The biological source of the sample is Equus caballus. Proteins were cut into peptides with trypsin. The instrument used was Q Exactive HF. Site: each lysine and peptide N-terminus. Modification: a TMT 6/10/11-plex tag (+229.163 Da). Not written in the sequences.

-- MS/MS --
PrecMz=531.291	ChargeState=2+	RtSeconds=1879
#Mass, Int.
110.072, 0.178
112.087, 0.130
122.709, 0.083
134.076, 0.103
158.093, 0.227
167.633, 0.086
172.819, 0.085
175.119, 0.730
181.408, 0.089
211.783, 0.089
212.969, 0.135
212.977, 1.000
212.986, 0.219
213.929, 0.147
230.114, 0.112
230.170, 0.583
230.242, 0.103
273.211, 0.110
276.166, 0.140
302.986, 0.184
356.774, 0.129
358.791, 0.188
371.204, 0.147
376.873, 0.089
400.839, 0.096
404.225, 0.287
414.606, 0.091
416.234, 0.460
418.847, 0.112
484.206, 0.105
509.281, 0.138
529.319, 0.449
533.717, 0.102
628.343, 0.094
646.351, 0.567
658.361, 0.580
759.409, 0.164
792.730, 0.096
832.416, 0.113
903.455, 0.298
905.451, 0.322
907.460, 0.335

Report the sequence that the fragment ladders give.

With m/z 531.291 and charge 2+, the precursor has a neutral mass of 1060.567 Da.

y series, reading in from the C-terminus, initial value water plus a proton (19.018):
y1 175.119: +156.101 = R
y3 404.225: +229.106 = a gap, perhaps Q + T
y5 646.351: +242.126 = a gap, perhaps E + L/I
Spacing between the final y ion and MH+: 415.22 = a gap, perhaps W, or A + D, or E + G, after taking off the terminal +229.16

b ladder, read from the N-terminal end, beginning with a proton (1.007):
b 416.234: +415.227 = a gap, perhaps W, or A + D, or E + G, after taking off the terminal +229.16
b 529.319: +113.085 = L/I
b 658.361: +129.042 = E
b 759.409: +101.048 = T
Gap from the last b ion to MH+ - H2O: 284.16 = a gap, perhaps Q + R

Joining the ladders at b 759.409 and y 175.119: 128.05 = Q

Putting the steps together: (415.227 Da)LETQR. This is not a full sequence. Mass does not tell L from I, so L stands for either.

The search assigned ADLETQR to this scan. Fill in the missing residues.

[TMT6plex]-AD weighs 415.227, for the gap of 415.227.
Its calculated mass is 1060.572 Da, and the precursor gives 1060.567.

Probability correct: 99%
Assignments: 112.087 imm. R-17, 158.093 y1-17, 175.119 y1, 230.170 tag ion, 273.211 a1, 404.225 y3, 416.234 b2, 529.319 b3, 628.343 y5-18, 646.351 y5, 658.361 b4, 759.409 b5